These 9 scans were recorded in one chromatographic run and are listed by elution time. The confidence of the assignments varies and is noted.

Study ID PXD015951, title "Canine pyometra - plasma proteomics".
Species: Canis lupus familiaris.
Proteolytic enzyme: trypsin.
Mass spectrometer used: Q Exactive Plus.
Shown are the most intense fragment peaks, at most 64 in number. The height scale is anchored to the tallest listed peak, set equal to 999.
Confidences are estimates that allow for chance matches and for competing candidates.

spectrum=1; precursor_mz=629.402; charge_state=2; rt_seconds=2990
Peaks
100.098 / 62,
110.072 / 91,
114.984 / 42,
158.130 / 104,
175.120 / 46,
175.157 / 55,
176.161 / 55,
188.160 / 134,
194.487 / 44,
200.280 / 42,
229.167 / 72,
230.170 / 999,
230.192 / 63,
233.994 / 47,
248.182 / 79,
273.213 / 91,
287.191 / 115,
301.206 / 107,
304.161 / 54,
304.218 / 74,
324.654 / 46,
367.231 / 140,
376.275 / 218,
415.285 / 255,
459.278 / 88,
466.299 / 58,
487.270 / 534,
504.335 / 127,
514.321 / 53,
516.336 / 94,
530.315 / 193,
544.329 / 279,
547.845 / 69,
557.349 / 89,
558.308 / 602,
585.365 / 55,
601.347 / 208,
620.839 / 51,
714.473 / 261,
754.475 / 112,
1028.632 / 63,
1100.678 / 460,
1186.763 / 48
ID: GK(+229.16)EPIQK(+229.16)
How sure: very likely, 90%
Formula: C51[13C]8H102N12[15N]2O15
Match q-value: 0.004
Order taken from the database: G1-K2, P4-I5
Peak annotations: 230.170 [whole tag], 376.275 [y1], 415.285 [b2], 504.335 [y2], 516.336 [a3], 544.329 [b3], 714.473 [y4], 754.475 [b5]

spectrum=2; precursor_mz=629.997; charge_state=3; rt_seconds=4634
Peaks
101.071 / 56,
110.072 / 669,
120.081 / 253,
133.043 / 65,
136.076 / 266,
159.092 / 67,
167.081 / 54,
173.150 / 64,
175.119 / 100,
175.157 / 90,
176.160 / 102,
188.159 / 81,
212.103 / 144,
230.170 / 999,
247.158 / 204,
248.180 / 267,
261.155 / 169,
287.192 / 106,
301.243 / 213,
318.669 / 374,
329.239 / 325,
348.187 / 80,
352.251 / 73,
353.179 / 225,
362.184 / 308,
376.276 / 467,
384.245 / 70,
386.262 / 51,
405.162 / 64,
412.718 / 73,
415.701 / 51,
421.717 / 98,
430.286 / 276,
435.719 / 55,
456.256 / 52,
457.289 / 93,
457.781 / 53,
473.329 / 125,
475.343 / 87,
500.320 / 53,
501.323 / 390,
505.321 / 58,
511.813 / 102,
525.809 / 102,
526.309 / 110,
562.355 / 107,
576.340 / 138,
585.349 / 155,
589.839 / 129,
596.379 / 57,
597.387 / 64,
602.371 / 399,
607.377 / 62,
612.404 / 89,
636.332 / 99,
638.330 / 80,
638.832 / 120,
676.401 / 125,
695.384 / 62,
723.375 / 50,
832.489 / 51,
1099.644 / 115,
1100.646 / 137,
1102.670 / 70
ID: (+229.16)-GPHDSFAN(+0.98)GVNWK(+229.16)
How sure: very likely, 95%
Formula: C80[13C]8H128N20[15N]2O24
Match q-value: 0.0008
Source protein: Ficolin 2 (FCN2, A0A8C0PRX5)
Order taken from the database: A7-N8, G9-V10
Peak annotations: 110.072 [immonium H], 120.081 [immonium F], 159.092 [immonium W], 230.170 [whole tag], 261.155 [b3(2+)], 287.192 [b1], 318.669 [b4(2+)], 353.179 [b5-H2O(2+)], 362.184 [b5(2+)], 376.276 [y1], 384.245 [b2], 435.719 [b6(2+)], 562.355 [y2], 636.332 [b4], 676.401 [y3], 832.489 [y5]

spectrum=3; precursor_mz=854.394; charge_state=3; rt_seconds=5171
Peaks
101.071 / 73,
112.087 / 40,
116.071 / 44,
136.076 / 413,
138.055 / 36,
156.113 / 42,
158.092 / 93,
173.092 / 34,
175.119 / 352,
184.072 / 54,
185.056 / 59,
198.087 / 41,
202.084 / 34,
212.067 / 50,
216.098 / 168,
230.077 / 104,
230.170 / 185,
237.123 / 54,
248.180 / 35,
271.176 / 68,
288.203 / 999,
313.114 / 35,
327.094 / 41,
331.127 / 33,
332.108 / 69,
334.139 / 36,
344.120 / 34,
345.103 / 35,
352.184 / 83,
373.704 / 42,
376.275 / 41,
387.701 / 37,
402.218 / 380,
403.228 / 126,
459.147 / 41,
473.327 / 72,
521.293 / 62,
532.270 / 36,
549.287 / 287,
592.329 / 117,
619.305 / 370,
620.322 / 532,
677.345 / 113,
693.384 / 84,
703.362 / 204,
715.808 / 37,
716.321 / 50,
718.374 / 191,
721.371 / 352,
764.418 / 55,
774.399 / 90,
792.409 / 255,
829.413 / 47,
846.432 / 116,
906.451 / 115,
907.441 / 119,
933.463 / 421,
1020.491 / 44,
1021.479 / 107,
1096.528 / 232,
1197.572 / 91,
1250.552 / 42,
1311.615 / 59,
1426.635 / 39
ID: (+229.16)-GDFATANN(+0.98)NDNTYSQVSEDLR
How sure: toss-up, 50%
Could also be: (+229.16)-GDFATANNN(+0.98)DNTYSQVSEDLR (long shot, 30%); (+229.16)-GDFATAN(+0.98)NNDNTYSQVSEDLR (long shot, 15%)
Localization is not certain.
Source protein: Fibrinogen alpha chain (FGA, A0A8I3NBI4)
Peak annotations for the first candidate: 101.071 [immonium Q], 112.087 [immonium R-NH3], 136.076 [immonium Y], 158.092 [y1-NH3], 173.092 [int AT], 175.119 [y1], 198.087 [int NT-H2O], 202.084 [int NN(+0.98)-CO], 216.098 [int NT], 230.077 [int NN(+0.98)], 230.170 [whole tag], 271.176 [y2-NH3], 288.203 [y2], 313.114 [int DNT-H2O], 331.127 [int DNT], 332.108 [int SED], 334.139 [int DFA], 344.120 [int NN(+0.98)N], 345.103 [int N(+0.98)ND], 402.218 [b2], 403.228 [y3], 459.147 [int NN(+0.98)ND], 521.293 [a3], 532.270 [y4], 549.287 [b3], 592.329 [a4], 619.305 [y5], 620.322 [b4], 703.362 [b5-H2O], 718.374 [y6], 721.371 [b5], 764.418 [a6], 774.399 [b6-H2O], 792.409 [b6], 846.432 [y7], 906.451 [b7], 933.463 [y8], 1021.479 [b8], 1096.528 [y9], 1197.572 [y10], 1250.552 [b10], 1311.615 [y11], 1426.635 [y12]

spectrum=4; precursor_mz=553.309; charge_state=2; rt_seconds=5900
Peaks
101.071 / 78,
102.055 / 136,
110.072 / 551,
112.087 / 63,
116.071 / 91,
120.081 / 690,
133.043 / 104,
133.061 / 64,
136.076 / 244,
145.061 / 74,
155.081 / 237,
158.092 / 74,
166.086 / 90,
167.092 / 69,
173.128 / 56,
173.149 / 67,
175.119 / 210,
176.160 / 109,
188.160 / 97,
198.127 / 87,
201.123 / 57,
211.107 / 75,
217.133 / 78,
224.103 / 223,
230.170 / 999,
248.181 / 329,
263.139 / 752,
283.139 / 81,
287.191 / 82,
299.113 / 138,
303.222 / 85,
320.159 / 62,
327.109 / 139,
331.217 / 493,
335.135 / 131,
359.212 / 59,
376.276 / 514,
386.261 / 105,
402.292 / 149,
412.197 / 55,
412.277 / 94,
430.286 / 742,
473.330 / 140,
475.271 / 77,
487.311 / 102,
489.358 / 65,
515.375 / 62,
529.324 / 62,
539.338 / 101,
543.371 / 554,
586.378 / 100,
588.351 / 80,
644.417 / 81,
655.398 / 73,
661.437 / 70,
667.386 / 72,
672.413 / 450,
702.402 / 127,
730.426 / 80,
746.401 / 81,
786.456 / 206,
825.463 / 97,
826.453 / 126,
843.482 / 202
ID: (+229.16)-TVLENGPF
How sure: near certain, 99%
Formula: C48[13C]4H81N10[15N]O15
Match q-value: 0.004
Order taken from the database: none
Peak annotations: 102.055 [immonium E], 120.081 [immonium F], 155.081 [int GP], 166.086 [y1], 230.170 [whole tag], 263.139 [y2], 303.222 [a1], 320.159 [y3], 331.217 [b1], 402.292 [a2], 412.277 [b2-H2O], 430.286 [b2], 515.375 [a3], 543.371 [b3], 644.417 [a4], 672.413 [b4], 786.456 [b5], 825.463 [b6-H2O], 826.453 [b6-NH3], 843.482 [b6]

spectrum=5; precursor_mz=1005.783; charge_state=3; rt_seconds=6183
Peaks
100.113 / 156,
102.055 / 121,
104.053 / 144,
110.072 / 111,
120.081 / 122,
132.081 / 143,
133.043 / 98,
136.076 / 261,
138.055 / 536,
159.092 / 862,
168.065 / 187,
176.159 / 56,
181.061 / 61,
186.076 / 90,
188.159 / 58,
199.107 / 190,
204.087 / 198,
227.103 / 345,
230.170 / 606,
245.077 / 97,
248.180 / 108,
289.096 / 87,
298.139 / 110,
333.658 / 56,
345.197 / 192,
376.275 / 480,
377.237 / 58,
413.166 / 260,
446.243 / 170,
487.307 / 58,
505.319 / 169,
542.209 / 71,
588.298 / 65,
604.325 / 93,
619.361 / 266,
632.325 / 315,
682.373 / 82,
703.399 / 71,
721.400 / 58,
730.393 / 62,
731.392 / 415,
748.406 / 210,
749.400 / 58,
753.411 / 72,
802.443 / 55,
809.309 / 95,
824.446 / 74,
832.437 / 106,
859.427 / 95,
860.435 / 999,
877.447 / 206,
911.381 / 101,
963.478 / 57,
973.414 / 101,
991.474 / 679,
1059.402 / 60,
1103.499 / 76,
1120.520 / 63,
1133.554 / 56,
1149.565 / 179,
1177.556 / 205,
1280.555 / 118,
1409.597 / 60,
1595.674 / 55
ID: (+229.16)-DTWVEMWP(+15.99)EADEC(+57.02)QDEENEK(+229.16) selected as M+1
How sure: very likely, 85%
Could also be: another sequence or form (long shot, 15%)
Formula: C122[13C]8H190N28[15N]2O48S2
Source protein: Complement C3 (C3, A0A8C0NYP3)
Order taken from the database: P8-E9, A10-D11, C13-D15
Peak annotations: 102.055 [immonium E], 104.053 [immonium M], 133.043 [immonium C(cam)], 159.092 [immonium W], 230.170 [whole tag], 245.077 [int DE], 289.096 [int C(+57.02)Q], 345.197 [b1], 376.275 [y1], 446.243 [b2], 487.307 [y2-H2O], 505.319 [y2], 604.325 [a3], 619.361 [y3], 632.325 [b3], 703.399 [a4], 730.393 [y4-H2O], 731.392 [b4], 748.406 [y4], 832.437 [a5], 860.435 [b5], 877.447 [y5], 963.478 [a6], 991.474 [b6], 1103.499 [y7-NH3], 1149.565 [a7], 1177.556 [b7], 1280.555 [y8], 1409.597 [y9], 1595.674 [y11]

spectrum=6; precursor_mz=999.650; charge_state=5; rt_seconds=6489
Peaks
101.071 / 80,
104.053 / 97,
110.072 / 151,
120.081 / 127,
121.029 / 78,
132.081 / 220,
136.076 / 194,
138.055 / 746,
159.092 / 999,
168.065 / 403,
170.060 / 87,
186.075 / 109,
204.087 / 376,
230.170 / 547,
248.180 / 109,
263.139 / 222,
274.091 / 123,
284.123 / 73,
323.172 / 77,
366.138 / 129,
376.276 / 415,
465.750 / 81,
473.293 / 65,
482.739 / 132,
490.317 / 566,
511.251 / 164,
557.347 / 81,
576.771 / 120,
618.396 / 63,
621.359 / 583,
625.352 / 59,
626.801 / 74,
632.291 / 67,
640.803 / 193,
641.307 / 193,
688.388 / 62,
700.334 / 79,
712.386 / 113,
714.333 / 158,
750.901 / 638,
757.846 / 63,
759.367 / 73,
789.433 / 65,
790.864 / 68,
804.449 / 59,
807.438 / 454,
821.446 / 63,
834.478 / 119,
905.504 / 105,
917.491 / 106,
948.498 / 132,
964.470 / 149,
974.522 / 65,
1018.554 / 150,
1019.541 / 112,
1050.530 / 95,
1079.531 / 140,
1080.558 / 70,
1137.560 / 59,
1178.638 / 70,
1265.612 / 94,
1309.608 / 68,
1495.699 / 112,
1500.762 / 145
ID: (+229.16)-FFTSHN(+0.98)GMQFSTWDNDNDK(+229.16)YEGNC(+57.02)AEQDGSGWWMNK(+229.16) selected as M+2
How sure: very likely, 90%
Formula: C210[13C]12H310N53[15N]3O70S3
Source protein: Fibrinogen gamma chain (FGG, A0A8P0TNR1)
Order taken from the database: F1-T3, H5-N6, T12-Q27, D28-G29, G31-W32
Peak annotations: 101.071 [immonium Q], 104.053 [immonium M], 110.072 [immonium H], 120.081 [immonium F], 136.076 [immonium Y], 159.092 [immonium W], 230.170 [whole tag], 376.276 [y1], 473.293 [y2-NH3], 482.739 [b6(2+)], 490.317 [y2], 511.251 [b7(2+)], 576.771 [b8(2+)], 621.359 [y3], 625.352 [b3], 632.291 [b9-NH3(2+)], 640.803 [b9(2+)], 641.307 [b9(2+)+i], 712.386 [b4], 714.333 [b10(2+)], 757.846 [b11(2+)], 807.438 [y4], 964.470 [b6], 1050.530 [y6], 1137.560 [y7], 1309.608 [y9]

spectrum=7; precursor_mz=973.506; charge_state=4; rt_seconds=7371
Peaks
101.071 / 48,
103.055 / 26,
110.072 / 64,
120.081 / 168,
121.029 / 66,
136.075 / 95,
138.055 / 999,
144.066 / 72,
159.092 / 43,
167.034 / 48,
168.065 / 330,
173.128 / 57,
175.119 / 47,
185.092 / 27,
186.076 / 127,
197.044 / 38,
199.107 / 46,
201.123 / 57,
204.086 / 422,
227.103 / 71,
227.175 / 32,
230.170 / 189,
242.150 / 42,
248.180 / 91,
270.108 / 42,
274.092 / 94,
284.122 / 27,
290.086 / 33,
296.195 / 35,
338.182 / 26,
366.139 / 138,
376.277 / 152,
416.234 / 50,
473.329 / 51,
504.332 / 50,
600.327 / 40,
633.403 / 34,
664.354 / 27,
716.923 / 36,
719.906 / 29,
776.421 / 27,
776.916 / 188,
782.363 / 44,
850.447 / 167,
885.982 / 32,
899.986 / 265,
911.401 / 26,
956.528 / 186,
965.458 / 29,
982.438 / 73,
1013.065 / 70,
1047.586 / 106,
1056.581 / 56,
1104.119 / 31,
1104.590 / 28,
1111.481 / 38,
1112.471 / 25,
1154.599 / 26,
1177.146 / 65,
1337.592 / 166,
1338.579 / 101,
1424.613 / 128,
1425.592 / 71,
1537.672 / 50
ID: (+229.16)-ADFTLSSEK(+229.16)DFVLLSLQISPEEAENC(+57.02)GLYR selected as M+1
How sure: near certain, 98%
Formula: C167[13C]8H275N39[15N]2O56S
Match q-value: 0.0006
Order taken from the database: A1-D2, F3-T4, L5-D10, L16-Q17, P20-E21, N25-L28
Peak annotations: 101.071 [immonium Q], 120.081 [immonium F], 136.075 [immonium Y], 175.119 [y1], 230.170 [whole tag], 338.182 [y2], 416.234 [b2], 664.354 [b4], 776.916 [b10(2+)], 782.363 [y6], 850.447 [b11(2+)], 899.986 [b12(2+)], 911.401 [y7], 956.528 [b13(2+)], 982.438 [y8], 1013.065 [b14(2+)], 1047.586 [b15-H2O(2+)], 1056.581 [b15(2+)], 1104.119 [b16-H2O(2+)], 1111.481 [y9], 1177.146 [b17(2+)], 1337.592 [y11], 1424.613 [y12], 1537.672 [y13]

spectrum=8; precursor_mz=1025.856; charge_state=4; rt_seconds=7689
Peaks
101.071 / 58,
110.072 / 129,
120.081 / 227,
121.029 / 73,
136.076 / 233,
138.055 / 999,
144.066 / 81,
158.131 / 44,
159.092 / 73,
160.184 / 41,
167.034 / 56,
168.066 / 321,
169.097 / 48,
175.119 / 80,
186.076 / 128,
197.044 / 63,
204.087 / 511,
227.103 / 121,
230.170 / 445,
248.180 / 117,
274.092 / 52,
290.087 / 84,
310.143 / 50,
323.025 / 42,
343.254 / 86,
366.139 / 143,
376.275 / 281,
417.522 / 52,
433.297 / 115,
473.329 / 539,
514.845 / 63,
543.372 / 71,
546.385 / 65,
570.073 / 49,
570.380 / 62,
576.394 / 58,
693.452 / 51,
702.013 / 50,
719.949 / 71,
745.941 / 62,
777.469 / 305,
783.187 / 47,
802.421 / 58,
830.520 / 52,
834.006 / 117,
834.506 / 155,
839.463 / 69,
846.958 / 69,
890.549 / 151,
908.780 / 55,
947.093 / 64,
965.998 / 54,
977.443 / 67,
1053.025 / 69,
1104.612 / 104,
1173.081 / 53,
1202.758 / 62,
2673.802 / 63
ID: (+229.16)-LSLQK(+229.16)PALEDLLLGSNASLTC(+57.02)TLSGLK(+229.16)DPK(+229.16) selected as M+1
How sure: very likely, 85%
Could also be: (+229.16)-LSLQK(+229.16)PALEDLLLGSN(+0.98)ASLTC(+57.02)TLSGLK(+229.16)DPK(+229.16) (long shot, 5%)
The extra dalton could be deamidation or an isotope peak.
Formula: C171[13C]16H320N40[15N]4O54S
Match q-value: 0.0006
Order taken from the database: S2-L3, Q4-K5, P6-E9, G14-L23, S24-D28
Peak annotations for the first candidate: 101.071 [immonium Q], 230.170 [whole tag], 343.254 [b1], 376.275 [y1], 473.329 [y2], 514.845 [b5(2+)], 543.372 [b3], 719.949 [b9(2+)], 777.469 [b10(2+)], 834.006 [b11(2+)], 834.506 [b11(2+)+i], 890.549 [b12(2+)], 947.093 [b13(2+)], 1202.758 [y7]

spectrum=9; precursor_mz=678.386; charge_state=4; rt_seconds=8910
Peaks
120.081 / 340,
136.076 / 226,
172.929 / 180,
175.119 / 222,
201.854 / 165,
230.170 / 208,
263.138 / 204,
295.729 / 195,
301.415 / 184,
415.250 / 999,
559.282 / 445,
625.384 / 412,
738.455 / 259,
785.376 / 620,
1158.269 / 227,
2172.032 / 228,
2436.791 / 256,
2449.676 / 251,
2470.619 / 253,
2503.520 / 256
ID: (+229.16)-ANPLLIDVVTYLVALTPEPSAER
How sure: toss-up, 60%
Could also be: another sequence or form (toss-up, 40%)
Peak annotations: 136.076 [immonium Y], 175.119 [y1], 230.170 [whole tag], 415.250 [b2], 559.282 [y5], 625.384 [b4], 785.376 [y7]